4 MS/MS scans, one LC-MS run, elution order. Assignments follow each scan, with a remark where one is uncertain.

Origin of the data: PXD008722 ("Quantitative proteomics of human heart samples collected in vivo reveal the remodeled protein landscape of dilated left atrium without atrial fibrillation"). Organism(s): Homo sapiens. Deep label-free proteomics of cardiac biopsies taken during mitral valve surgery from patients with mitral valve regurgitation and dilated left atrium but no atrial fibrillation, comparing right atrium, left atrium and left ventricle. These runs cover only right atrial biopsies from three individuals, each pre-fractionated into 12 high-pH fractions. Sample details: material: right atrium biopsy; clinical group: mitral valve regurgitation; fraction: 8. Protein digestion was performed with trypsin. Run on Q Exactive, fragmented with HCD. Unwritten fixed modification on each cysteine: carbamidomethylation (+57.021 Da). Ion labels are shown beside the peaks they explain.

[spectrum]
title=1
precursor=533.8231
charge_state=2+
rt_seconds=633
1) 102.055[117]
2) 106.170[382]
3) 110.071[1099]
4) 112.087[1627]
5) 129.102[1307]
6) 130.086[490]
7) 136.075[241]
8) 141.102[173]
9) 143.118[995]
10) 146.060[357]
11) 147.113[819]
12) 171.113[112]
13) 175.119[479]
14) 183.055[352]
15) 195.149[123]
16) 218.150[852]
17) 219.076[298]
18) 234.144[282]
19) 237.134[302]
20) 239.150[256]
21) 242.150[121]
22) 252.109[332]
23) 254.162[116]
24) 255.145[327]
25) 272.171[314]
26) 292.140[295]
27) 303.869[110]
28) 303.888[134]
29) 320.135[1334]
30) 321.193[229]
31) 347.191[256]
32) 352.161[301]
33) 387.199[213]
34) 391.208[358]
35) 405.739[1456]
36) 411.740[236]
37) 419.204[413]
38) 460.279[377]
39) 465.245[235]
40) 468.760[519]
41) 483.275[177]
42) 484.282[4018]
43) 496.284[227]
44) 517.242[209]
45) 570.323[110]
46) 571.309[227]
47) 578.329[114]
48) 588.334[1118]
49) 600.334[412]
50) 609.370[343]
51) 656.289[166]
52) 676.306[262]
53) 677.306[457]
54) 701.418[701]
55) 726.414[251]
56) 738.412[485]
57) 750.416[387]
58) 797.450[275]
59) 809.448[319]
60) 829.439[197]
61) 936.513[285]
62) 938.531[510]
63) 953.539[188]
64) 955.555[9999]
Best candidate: unassigned

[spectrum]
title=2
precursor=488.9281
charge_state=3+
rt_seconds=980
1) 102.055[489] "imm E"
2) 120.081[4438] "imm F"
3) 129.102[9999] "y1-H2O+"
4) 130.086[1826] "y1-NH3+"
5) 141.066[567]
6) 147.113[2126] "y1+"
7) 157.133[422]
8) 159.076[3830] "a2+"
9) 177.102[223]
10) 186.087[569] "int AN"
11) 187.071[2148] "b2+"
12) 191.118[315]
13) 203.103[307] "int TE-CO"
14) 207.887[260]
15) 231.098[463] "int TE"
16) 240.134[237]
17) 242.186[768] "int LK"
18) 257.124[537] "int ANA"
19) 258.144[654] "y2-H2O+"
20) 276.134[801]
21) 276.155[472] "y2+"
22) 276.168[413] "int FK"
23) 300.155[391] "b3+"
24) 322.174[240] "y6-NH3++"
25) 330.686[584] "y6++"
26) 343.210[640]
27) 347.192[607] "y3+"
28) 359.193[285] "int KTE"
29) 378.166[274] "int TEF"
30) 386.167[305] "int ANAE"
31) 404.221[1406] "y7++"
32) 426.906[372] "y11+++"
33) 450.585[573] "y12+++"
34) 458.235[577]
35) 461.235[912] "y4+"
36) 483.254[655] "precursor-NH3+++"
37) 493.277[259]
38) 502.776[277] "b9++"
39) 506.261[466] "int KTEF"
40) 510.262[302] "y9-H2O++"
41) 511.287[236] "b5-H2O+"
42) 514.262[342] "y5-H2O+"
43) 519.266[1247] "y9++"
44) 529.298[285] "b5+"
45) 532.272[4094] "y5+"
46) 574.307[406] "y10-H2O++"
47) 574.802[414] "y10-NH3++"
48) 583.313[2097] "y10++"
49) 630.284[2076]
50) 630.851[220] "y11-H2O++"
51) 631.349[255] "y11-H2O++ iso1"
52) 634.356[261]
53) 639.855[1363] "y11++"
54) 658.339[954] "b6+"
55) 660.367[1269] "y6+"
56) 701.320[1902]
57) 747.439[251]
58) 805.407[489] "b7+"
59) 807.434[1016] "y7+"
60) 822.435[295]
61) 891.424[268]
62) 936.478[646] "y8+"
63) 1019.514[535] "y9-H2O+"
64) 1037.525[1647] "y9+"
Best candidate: DALKTEFKANAEK
Match probability: 99%
Other candidates: none
Backbone bonds with an ion: 12 of 12
Source protein: ATP synthase F(1) complex subunit epsilon, mitochondrial (ATP5F1E, P56381)
Order not shown by the fragments: none

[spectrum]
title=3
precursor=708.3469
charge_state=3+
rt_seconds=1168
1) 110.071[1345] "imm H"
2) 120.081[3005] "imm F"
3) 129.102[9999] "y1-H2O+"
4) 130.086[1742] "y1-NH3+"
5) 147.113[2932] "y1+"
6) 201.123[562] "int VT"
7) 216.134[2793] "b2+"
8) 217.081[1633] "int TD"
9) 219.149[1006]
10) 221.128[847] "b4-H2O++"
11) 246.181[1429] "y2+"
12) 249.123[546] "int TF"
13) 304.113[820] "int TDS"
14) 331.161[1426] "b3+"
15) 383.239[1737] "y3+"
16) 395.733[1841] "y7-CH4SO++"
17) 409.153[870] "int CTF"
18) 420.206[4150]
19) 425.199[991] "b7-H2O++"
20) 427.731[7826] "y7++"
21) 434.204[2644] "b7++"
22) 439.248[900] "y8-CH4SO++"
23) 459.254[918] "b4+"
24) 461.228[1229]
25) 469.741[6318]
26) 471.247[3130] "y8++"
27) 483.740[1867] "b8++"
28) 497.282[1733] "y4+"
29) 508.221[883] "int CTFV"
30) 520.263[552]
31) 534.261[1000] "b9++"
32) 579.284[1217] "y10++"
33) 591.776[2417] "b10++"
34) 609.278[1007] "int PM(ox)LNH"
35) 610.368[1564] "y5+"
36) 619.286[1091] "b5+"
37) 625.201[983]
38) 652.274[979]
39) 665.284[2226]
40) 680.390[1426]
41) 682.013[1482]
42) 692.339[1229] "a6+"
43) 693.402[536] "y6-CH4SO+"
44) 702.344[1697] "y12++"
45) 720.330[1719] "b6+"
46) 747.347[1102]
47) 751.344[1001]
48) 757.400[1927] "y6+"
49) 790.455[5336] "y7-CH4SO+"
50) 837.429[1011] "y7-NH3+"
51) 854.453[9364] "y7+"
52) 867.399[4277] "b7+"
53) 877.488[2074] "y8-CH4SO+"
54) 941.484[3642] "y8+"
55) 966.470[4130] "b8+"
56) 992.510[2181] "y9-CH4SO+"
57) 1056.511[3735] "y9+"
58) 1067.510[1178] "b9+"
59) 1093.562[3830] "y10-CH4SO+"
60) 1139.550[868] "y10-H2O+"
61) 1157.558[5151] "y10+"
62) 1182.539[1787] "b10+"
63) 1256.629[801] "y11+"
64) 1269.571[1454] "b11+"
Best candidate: SKDKCTFVTDSPM(ox)LNHVK
Match probability: 99%
Other candidates: none
Backbone bonds with an ion: 16 of 17
Source protein: Nebulette (NEBL, O76041)
Order not shown by the fragments: S1-K2

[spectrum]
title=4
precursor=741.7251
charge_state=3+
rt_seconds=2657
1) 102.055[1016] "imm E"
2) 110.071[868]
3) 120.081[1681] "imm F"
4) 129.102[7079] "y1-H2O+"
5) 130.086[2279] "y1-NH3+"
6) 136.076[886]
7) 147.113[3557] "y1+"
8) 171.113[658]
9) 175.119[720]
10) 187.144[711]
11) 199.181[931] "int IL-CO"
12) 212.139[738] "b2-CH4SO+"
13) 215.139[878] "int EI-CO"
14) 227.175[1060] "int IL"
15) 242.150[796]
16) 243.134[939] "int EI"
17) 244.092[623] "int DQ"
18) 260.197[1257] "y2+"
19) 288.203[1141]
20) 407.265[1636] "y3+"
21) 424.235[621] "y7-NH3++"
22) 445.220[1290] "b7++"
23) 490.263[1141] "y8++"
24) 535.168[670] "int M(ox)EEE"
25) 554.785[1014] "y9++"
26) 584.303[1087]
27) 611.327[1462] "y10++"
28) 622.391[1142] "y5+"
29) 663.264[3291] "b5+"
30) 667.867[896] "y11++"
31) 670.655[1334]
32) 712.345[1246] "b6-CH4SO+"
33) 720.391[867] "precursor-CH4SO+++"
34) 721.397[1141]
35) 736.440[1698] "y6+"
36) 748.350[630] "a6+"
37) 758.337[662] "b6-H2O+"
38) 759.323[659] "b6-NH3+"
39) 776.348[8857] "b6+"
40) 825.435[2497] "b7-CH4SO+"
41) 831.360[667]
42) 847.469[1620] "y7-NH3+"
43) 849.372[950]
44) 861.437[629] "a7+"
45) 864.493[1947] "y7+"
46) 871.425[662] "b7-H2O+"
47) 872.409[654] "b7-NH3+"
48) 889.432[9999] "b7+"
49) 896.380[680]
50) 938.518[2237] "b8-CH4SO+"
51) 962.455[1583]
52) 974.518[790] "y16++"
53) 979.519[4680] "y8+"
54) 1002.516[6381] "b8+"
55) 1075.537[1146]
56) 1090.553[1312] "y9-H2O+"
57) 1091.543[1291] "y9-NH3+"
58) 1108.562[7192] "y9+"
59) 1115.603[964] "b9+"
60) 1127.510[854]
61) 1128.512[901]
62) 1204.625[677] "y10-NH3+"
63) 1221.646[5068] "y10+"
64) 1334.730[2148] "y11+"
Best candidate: KM(ox)EEEILLLEDQNSKFIK
Match probability: 99%
Other candidates: none
Backbone bonds with an ion: 13 of 17
Source protein: Myosin-10 (MYH10, P35580)
Order not shown by the fragments: K1-M2, S14-K15